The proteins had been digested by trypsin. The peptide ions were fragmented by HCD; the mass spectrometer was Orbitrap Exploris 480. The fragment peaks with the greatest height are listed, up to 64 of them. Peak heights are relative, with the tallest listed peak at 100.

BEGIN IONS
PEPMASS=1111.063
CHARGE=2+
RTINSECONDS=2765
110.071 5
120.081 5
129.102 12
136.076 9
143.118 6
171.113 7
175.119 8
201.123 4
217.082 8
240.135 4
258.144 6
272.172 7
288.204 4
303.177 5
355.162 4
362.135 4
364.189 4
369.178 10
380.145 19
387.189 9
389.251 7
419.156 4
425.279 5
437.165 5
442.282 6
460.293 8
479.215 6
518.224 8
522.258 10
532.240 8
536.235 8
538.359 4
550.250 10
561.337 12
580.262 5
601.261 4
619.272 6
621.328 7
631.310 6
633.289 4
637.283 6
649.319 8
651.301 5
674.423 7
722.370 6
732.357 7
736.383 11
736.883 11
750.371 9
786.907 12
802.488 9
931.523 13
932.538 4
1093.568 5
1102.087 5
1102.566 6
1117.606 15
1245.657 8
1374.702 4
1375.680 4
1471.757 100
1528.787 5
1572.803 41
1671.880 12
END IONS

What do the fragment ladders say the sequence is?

Charge 2+ and m/z 1111.063 put the neutral mass of the precursor at 2220.111 Da.

The y series goes from the C-terminus, and its starting value is water plus a proton (19.018):
y1 175.119: +156.101 = R
y2 288.204: +113.085 = L/I
y3 389.251: +101.047 = T
y4 460.293: +71.042 = A
y5 561.337: +101.044 = T
y6 674.423: +113.086 = L/I
y7 802.488: +128.065 = Q
y8 931.523: +129.035 = E
y9 1117.606: +186.083 = W
y10 1245.657: +128.051 = Q
y11 1374.702: +129.045 = E
y12 1471.757: +97.055 = P
y13 1572.803: +101.046 = T
y14 1671.880: +99.077 = V
From the end of the y ladder to the whole peptide (MH+): 549.24 = a stretch that the mass alone does not identify

The b ions, taken from the N-terminus, build up from a proton (1.007):
b2 171.113: +170.106 = possibly A + V, or G + L/I
b3 258.144: +87.031 = S
b4 387.189: +129.045 = E
b5 550.250: +163.061 = Y
b6 649.319: +99.069 = V
b7 750.371: +101.052 = T

So far the sequence reads <gap 170.106>SEYVTPEQWEQLTATLR, with masses in place of the unread parts. Read L as L or I.

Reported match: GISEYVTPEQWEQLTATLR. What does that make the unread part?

Gap 170.106 -> GI (170.106)
The whole peptide comes to 2220.106 Da, against 2220.111 measured.

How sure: 99%
Matched peaks: y12 1471.757, y13 1572.803, int. SEY 380.145, y9 1117.606, y8 931.523, y5 561.337, y14 1671.880, y13^2+ 786.907, y12^2+ isotope 736.883, y12^2+ 736.383, b4-H2O 369.178, a5 522.258, b5 550.250, y7 802.488, b7 750.371, imm(Y) 136.076, b4 387.189, y4 460.293, int. SE 217.082, b6 649.319, y1 175.119, b5-H2O 532.240, y10 1245.657, b7-H2O 732.357, y3 389.251, b2 171.113, a6 621.328, y6 674.423, b3 258.144, a2 143.118, prec-NH3^2+ 1102.566, b6-H2O 631.310, y4-H2O 442.282, int. SEYV 479.215, a7 722.370, int. YVT 364.189, int. IS 201.123, int. PEQ 355.162, b3-H2O 240.135, y11 1374.702, y2 288.204, int. SEY-H2O 362.135